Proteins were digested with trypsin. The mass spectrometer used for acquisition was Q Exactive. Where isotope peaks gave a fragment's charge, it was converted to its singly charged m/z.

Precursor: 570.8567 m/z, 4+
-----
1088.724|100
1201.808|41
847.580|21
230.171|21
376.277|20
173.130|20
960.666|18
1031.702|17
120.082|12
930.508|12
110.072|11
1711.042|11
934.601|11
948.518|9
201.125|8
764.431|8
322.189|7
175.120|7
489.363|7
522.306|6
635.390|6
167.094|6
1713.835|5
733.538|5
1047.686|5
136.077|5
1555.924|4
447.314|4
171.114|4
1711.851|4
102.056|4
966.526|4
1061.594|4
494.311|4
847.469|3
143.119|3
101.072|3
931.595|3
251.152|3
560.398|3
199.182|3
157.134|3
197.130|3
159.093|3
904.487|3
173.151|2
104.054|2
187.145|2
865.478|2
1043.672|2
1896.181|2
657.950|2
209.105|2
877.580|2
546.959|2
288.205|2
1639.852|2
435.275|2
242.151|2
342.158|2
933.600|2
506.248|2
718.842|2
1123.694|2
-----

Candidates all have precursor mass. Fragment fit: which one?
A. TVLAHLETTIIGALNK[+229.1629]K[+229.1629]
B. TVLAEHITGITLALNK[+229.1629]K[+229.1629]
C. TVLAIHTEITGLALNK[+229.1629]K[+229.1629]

A, peptide TVLAHLETTIIGALNK[+229.1629]K[+229.1629]. Matched b and y fragment ions: 15 for A, 9 for B and 10 for C.

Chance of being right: 99%
Fragment ions: y6 = 1088.724, y7 = 1201.808, y3 = 847.580, whole tag = 230.171, y1 = 376.277, a2 = 173.130, y4 = 960.666, y5 = 1031.702, imm H = 110.072, b9-18 = 948.518, b2 = 201.125, b7 = 764.431, LAH internal = 322.189, b5 = 522.306, b6 = 635.390, y2 = 733.538, IG internal = 171.114, imm E = 102.056, b9 = 966.526, b10-18 = 1061.594, a5 = 494.311, b8-18 = 847.469, IG-28 internal = 143.119, HL internal = 251.152, b8 = 865.478, y13 = 1896.181, y8^2 = 657.950, AH internal = 209.105, LAHL internal = 435.275, IGA internal = 242.151